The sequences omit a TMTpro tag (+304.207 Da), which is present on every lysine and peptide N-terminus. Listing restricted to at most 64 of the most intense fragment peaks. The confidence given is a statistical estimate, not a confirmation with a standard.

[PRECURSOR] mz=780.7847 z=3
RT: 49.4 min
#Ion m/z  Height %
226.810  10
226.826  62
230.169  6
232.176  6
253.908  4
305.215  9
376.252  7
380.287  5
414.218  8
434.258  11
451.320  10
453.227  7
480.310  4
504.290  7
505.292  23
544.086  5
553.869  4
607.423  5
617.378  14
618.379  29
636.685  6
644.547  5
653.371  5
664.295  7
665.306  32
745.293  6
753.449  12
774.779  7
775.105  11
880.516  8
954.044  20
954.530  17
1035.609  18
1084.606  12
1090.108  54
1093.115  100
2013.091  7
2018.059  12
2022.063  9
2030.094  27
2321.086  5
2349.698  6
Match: EFYEKPTTERK (confident, 99%)
PTMs: only the fixed ones
Molecular formula: C88[13C]21H173N19[15N]6O30
Calculated monoisotopic mass: 2339.3307 Da
Precursor error: +0.7 ppm
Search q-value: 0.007
Ions assigned:
whole tag	305.215
b1	434.258
y1	451.320
y2	607.423
b5^2	653.371
p-H2O^3	774.779
p-NH3^3	775.105
y9^2	880.516
y10^2	954.044
y6	1035.609

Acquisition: Enzyme used for proteolysis: trypsin. The peptides were measured on Orbitrap Fusion Lumos.